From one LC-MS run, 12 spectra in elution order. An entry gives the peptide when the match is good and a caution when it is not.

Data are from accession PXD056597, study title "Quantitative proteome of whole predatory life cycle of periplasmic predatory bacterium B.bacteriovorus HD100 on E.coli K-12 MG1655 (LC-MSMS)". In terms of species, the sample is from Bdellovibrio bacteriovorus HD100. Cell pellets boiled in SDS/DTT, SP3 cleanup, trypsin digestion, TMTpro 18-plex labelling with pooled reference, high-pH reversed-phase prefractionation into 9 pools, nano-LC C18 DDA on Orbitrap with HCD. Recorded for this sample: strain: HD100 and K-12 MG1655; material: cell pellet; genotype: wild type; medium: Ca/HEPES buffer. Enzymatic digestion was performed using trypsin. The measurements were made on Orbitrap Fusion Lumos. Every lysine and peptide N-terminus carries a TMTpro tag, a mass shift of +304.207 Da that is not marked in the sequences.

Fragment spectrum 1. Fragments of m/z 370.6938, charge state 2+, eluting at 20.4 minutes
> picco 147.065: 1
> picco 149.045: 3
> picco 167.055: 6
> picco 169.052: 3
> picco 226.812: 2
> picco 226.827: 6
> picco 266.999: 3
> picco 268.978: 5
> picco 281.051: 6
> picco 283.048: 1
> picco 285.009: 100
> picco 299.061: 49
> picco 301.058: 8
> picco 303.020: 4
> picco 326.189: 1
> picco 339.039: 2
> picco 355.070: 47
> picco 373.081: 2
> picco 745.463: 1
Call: none found

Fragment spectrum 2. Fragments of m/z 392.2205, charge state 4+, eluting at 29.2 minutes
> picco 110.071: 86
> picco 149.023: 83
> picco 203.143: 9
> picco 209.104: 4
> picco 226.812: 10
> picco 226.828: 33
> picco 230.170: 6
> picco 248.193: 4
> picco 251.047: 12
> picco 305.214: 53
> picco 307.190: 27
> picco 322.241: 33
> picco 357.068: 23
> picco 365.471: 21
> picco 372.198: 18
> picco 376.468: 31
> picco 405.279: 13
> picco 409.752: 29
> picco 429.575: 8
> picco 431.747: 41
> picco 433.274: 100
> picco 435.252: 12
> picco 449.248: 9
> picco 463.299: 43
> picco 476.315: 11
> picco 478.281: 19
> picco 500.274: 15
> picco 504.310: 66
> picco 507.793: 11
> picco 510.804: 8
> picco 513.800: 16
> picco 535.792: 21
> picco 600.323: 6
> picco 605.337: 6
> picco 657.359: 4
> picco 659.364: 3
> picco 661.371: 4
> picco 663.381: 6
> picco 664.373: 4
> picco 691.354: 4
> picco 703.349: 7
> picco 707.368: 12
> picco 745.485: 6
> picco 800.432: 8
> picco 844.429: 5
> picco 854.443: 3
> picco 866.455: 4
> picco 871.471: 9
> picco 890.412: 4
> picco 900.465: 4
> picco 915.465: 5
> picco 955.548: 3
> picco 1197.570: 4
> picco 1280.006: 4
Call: no peptide assigned

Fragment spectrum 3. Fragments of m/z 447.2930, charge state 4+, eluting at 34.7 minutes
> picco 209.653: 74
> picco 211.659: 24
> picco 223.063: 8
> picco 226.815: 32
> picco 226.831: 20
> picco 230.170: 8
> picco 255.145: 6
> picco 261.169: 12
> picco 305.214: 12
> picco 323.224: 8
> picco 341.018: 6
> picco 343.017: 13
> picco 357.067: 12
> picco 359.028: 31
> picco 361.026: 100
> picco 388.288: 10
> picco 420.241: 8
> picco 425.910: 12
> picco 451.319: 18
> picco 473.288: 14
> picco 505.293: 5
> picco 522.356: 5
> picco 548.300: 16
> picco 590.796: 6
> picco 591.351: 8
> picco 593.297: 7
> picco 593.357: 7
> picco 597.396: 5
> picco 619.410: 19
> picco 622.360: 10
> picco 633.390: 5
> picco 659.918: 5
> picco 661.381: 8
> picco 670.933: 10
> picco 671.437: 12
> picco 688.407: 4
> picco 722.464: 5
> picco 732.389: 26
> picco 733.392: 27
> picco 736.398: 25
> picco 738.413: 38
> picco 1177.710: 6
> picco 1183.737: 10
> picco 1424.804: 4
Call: no reliable match

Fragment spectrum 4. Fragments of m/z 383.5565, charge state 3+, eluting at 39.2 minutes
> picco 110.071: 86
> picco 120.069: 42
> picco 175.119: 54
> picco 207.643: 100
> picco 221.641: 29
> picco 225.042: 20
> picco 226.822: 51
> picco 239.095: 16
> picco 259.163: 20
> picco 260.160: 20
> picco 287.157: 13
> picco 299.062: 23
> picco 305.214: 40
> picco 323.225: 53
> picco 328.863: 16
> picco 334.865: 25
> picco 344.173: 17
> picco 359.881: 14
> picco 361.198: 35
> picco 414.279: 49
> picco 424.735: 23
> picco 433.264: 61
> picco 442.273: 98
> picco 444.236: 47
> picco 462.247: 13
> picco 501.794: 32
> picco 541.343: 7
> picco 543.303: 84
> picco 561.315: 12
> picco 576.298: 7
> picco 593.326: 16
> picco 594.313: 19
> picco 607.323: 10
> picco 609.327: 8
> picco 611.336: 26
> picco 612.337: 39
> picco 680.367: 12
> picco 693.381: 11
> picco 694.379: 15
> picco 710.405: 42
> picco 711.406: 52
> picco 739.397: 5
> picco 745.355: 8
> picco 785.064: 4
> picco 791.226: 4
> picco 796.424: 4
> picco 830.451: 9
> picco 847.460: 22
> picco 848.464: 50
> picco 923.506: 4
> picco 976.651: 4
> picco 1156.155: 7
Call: none found

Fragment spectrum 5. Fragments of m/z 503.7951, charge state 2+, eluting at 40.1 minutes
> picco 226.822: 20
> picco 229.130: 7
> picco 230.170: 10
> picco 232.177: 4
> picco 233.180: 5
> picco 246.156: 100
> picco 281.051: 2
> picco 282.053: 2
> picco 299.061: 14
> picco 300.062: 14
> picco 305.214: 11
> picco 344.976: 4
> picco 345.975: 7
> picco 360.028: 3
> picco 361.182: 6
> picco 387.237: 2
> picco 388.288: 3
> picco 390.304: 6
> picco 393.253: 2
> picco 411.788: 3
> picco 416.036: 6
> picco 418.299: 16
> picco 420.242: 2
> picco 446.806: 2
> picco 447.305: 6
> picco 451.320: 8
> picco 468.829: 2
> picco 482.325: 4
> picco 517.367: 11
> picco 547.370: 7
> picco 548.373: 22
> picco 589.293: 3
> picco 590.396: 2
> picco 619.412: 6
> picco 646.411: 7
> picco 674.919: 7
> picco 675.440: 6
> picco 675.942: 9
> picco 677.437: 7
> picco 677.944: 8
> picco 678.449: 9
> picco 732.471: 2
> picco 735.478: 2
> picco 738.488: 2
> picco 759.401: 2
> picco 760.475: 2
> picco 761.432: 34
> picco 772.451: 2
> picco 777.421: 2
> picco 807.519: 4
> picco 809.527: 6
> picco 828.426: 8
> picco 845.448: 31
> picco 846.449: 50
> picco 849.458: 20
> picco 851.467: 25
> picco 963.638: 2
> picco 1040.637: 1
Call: LVASGANA - more likely than not, 65%
Marked peaks:
b1	418.299
cleaved tag	305.214
b2	517.367
b4	675.440
a1	390.304
y7	589.293

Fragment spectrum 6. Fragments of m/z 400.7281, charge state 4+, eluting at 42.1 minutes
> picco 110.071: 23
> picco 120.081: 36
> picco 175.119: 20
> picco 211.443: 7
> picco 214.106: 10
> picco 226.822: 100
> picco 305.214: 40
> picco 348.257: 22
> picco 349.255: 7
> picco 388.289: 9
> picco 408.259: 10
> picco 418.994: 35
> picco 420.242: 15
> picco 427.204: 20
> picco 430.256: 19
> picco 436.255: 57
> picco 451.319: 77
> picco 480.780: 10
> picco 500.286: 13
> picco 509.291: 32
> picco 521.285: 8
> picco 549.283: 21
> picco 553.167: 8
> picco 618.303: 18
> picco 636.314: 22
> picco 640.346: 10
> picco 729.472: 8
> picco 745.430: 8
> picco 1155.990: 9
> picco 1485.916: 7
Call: MFGTKHDR - almost certain, 98%
Monoisotopic mass: 1598.8848 Da
Bonds covered: 6 of 7
Marked peaks:
b1	436.255
cleaved tag	305.214
imm F	120.081
y6++	509.291
imm H	110.071
y3	427.204
y1	175.119
y4++	430.256
y6-H2O++	500.286
b3	640.346
y5++	480.780
y3++	214.106
a1	408.259

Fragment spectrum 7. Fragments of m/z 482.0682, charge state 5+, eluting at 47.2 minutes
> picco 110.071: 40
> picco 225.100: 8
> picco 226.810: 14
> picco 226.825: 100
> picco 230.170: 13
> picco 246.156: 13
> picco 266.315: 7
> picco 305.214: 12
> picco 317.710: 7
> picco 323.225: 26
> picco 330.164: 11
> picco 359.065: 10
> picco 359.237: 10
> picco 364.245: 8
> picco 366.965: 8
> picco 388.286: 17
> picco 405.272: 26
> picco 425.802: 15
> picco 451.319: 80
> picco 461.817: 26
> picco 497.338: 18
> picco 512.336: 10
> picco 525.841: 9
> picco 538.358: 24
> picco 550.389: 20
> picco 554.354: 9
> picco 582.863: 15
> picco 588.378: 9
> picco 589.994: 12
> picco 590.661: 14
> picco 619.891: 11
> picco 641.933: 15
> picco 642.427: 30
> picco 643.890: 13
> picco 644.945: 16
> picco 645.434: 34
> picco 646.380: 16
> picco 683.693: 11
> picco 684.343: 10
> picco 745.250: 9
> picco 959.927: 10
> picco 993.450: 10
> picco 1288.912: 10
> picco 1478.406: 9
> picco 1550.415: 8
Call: no reliable match

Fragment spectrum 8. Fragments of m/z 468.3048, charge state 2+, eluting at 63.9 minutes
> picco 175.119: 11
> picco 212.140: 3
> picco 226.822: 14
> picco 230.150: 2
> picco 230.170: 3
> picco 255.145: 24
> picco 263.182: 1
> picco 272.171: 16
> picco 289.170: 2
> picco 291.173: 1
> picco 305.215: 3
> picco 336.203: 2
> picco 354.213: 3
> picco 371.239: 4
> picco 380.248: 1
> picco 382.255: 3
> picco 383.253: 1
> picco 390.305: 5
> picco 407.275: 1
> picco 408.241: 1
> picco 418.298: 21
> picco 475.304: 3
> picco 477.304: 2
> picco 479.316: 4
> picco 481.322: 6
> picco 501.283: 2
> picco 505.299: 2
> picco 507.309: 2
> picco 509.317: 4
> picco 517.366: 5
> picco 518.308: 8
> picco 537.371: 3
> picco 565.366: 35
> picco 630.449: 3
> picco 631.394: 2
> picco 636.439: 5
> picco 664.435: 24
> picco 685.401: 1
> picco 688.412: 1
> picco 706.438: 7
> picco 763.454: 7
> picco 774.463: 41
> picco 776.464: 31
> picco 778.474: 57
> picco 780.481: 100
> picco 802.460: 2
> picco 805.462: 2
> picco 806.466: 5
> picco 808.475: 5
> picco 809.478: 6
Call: unidentified

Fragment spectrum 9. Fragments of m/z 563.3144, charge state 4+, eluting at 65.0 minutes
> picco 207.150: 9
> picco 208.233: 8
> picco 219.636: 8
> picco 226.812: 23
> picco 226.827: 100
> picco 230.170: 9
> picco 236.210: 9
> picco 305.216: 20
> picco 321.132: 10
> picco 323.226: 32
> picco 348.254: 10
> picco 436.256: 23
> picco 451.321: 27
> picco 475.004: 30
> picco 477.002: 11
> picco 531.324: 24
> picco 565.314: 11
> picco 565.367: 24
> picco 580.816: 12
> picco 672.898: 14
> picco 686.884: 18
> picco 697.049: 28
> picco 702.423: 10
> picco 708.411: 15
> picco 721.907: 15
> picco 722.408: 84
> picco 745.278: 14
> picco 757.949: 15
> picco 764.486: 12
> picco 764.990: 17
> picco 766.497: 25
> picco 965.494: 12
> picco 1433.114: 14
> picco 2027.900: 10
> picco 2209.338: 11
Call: not identified

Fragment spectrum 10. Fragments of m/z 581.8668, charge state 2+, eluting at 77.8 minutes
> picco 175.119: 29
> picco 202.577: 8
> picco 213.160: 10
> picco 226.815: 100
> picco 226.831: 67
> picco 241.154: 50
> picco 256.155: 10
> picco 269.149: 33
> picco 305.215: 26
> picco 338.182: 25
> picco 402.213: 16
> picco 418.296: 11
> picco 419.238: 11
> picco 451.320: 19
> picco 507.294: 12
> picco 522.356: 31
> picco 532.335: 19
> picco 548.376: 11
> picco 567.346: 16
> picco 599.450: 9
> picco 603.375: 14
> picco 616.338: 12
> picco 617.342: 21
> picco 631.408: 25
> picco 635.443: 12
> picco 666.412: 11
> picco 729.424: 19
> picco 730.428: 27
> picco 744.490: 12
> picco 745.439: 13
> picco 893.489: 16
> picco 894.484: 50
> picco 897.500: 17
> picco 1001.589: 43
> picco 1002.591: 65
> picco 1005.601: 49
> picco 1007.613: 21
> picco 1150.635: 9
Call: LNVIPFR - about even, 45%
Marked peaks:
y1	175.119
cleaved tag	305.215
b3	631.408
b2	532.335
y3-NH3	402.213
y6	745.439
b4	744.490
b1	418.296
y3	419.238

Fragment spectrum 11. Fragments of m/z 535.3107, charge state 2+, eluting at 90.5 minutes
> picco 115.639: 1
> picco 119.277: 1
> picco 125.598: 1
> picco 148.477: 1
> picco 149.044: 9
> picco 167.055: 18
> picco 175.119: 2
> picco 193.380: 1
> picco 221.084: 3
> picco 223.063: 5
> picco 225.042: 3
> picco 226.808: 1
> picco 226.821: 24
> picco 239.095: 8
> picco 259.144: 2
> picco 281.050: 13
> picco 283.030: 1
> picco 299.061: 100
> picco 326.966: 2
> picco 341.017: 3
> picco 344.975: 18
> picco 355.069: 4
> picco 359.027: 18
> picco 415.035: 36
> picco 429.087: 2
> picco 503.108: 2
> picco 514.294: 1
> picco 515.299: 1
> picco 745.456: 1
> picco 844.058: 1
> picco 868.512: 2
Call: unknown

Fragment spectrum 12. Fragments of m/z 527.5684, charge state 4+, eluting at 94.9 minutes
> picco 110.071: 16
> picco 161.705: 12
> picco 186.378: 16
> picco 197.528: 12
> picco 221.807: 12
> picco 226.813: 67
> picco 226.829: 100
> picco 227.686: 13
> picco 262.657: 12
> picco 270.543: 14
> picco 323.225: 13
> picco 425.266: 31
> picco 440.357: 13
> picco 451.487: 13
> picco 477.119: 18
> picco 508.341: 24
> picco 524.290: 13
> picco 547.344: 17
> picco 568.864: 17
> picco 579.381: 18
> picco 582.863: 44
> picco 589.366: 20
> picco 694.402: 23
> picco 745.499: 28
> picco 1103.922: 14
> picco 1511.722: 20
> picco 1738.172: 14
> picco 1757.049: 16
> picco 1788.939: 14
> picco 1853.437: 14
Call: unassigned